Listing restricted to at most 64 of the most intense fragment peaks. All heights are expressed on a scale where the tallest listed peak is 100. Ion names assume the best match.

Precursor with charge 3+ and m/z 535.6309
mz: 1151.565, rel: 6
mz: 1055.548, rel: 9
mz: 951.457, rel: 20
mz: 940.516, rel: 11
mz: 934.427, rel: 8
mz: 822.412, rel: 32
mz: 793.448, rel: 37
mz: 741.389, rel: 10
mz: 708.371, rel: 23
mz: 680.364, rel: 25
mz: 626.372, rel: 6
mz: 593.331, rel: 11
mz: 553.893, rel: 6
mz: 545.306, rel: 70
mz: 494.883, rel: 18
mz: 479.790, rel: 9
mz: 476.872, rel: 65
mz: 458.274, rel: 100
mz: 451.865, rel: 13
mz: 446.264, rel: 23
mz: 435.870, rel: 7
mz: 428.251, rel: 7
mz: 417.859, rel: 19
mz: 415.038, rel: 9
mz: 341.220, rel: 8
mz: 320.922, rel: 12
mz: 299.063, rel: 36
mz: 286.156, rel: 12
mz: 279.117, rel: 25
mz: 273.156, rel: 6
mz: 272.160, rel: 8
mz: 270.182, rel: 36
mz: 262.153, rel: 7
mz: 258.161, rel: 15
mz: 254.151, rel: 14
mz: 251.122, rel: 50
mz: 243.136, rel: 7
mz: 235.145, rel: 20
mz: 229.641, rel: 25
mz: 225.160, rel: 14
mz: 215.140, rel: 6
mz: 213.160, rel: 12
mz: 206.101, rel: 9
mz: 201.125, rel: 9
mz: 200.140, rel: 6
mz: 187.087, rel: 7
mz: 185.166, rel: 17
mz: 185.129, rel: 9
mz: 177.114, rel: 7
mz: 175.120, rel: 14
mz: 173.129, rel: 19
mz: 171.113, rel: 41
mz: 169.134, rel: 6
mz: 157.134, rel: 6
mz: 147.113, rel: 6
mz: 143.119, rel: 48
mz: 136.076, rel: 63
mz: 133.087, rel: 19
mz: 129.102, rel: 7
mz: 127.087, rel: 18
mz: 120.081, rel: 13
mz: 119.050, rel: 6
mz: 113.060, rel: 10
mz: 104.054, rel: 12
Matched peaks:
175.120,y1 +R
262.153,y2 +S
458.274,y4 +PV
229.641,y4^2
545.306,y5 +S
273.156,y5^2
708.371,y6 +Y
822.412,y7 +N
951.457,y8 +E
1151.565,y10 +SL
171.113,b2 +GL
270.182,b3 +V
934.427,y8-17
143.119,a2
157.134,internal IA-28
173.129,internal SL-28
185.129,internal IA
185.166,internal LV-28
201.125,internal SL
213.160,internal LV
215.140,internal LE-28
243.136,internal LE
254.151,internal IAS-18
272.160,internal IAS
136.076,immonium Y
Peptide matches:
* GLVIASLENYSPVSR: 0.99
Modified residues: none
Monoisotopic mass: 1603.8570 Da
Precursor error: +8.6 ppm
Backbone bonds with an ion: 10 of 14
From protein: Cytochrome b-c1 complex subunit 2, mitochondrial (UQCRC2, P22695)
Position in protein: 46-60
Protein's organism: Homo sapiens
Measured neutral mass: 1603.871 Da
Order not shown by the fragments: G1-L2, I4-A5, S6-L7, P12-V13

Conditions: organism=Homo sapiens. Which fragmentation method? HCD.